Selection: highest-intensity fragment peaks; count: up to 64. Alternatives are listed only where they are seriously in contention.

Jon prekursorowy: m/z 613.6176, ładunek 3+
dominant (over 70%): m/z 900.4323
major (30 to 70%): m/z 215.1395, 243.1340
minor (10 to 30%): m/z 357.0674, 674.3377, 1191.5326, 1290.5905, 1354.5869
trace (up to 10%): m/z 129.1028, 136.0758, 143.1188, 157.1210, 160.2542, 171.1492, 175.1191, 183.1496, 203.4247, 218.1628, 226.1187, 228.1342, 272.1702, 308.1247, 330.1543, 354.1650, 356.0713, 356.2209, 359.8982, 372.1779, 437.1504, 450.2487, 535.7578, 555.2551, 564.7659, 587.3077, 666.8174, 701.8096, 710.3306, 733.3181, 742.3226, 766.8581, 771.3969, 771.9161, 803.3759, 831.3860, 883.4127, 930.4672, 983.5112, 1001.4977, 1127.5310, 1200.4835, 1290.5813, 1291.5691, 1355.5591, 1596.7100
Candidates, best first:
#1 IEIEYGSM(+15.99)PESHFQR	secure, 99%
Mods: oxidation on M8
Chemical formula: C80H119N21O27S
Calculated monoisotopic mass: 1837.8305 Da
Mass error: +0.3 ppm
Bond coverage: 10 of 14
Fragment ions:
136.08: imm Y
175.12: y1
215.14: a2
243.13: b2
308.12: YGS internal
354.17: EIE-H2O internal
356.22: b3
372.18: EIE internal
450.25: y3
587.31: y4
674.34: y5
733.32: y12-H2O++
742.32: y12++
803.38: y6
883.41: y7-NH3
900.43: y7
1127.53: y10-CH4SO
1191.53: y10
1290.59: y11-CH4SO
1354.59: y11
1596.71: y13

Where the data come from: Organisms in this study: Spodoptera frugiperda and Trichoplusia ni. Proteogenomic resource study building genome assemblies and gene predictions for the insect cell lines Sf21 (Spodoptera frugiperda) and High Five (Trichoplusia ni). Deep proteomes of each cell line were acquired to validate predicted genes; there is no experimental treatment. Recorded for this sample: strain: High Five; material: cells; extract: tryptic peptides, high pH reversed-phase prefractionated; method: MaxQuant Andromeda peak list, HCD FTMS. Proteins were digested with trypsin. The peak lists were processed by MaxQuant, which moves fragments of known charge to their 1+ m/z.